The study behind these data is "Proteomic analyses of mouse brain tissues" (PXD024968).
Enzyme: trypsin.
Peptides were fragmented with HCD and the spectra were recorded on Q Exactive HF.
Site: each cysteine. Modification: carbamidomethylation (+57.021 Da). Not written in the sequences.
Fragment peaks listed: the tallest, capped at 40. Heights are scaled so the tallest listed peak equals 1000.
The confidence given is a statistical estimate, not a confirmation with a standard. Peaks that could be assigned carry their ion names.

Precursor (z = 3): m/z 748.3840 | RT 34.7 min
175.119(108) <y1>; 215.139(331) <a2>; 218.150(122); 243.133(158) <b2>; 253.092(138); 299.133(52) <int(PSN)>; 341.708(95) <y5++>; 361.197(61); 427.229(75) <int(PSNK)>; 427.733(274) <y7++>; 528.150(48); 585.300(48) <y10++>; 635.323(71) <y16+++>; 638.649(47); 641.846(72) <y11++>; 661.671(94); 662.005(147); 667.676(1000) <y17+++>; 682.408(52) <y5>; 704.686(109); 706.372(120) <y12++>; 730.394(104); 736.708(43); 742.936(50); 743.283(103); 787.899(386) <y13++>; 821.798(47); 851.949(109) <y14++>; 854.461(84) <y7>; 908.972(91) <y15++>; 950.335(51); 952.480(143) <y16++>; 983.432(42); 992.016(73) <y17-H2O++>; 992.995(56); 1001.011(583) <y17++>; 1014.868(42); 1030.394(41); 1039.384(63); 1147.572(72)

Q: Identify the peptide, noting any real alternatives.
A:
  LEPSNKYEISIDGDRHTLR (0.99)